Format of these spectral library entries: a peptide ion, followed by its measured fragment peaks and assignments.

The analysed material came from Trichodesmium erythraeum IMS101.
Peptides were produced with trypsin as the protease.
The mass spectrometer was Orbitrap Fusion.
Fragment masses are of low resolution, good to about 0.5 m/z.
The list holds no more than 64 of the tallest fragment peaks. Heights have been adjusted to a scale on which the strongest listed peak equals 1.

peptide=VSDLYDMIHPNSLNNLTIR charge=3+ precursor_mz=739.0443
1141.7=1.00 y10,1142.6=0.91 y10 13C,1030.6=0.54,1029.6=0.51,617.5=0.38,859.6=0.31,1143.6=0.29,958.6=0.29,730.5=0.29 y6,860.6=0.27,
959.6=0.24,1278.7=0.22 y11,1279.6=0.22 y11 13C,1129.7=0.21,618.5=0.20,731.5=0.18,1128.6=0.17,321.4=0.17,302.4=0.15,1031.6=0.13,
284.4=0.12,420.4=0.11,159.5=0.10,631.5=0.10,640.4=0.09,901.5=0.09,1044.6=0.09 y9,349.4=0.09,187.5=0.08,1280.6=0.08,
303.4=0.08,392.4=0.08,201.5=0.07,1124.6=0.07,1045.7=0.07 y9 13C,640.0=0.07 y11++,630.9=0.07 y11-H2O++,1059.0=0.07,1059.5=0.07,861.5=0.07,
410.4=0.07,902.0=0.07,632.4=0.06,502.5=0.06 y4,175.5=0.06,820.0=0.06,930.6=0.06 y8,272.6=0.06,403.5=0.06,1130.6=0.06,
600.5=0.06,304.4=0.06,820.5=0.06,960.6=0.05,660.4=0.05,375.5=0.05,507.4=0.05,229.5=0.05,1125.6=0.05,501.5=0.05,
1015.6=0.05,316.5=0.05,819.5=0.05 y14++,346.4=0.05
Reliability: 99%

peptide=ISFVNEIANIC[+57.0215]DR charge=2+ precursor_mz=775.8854
1104.5=1.00 y9,748.3=0.98 y6,861.4=0.71 y7,1105.5=0.53 y9 13C,330.2=0.41 b3-H2O,990.4=0.34 y8,862.4=0.30 y7 13C,1203.5=0.29 y10,677.3=0.29 y5,749.3=0.27 y6 13C,
175.1=0.22 y1,450.2=0.21 y3,991.4=0.16 y8 13C,1204.5=0.15 y10 13C,219.2=0.15,563.3=0.14 y4,1087.4=0.14 y9-NH3,244.1=0.14,348.2=0.12 b3,1106.4=0.12,
235.2=0.11,433.1=0.10 y3-NH3,207.2=0.09,678.3=0.09 y5 13C,201.1=0.09 b2,357.2=0.08,1088.4=0.08 y9-NH3 13C,183.2=0.07 b2-H2O,343.2=0.07,331.2=0.07,
1350.6=0.07 y11,516.2=0.07,173.2=0.06 a2,1351.7=0.06 y11 13C,419.2=0.06 a4,577.2=0.06,655.3=0.06,731.4=0.06 y6-NH3,560.2=0.05,544.2=0.05 b5-NH3,
660.2=0.05 y5-NH3,1437.6=0.05 y12,334.2=0.05,690.3=0.05 b6,428.2=0.05,247.1=0.05,1115.4=0.05,214.1=0.05,750.4=0.05,559.2=0.05,
933.4=0.04,460.2=0.04,137.9=0.04,490.3=0.04,673.4=0.04 b6-NH3,972.4=0.04 y8-H2O,1186.5=0.04 y10-NH3,411.2=0.04,863.4=0.04,431.2=0.04 y7++,
1205.5=0.04,844.4=0.04 y7-NH3,290.1=0.04 y2,137.0=0.04
Reliability: 99%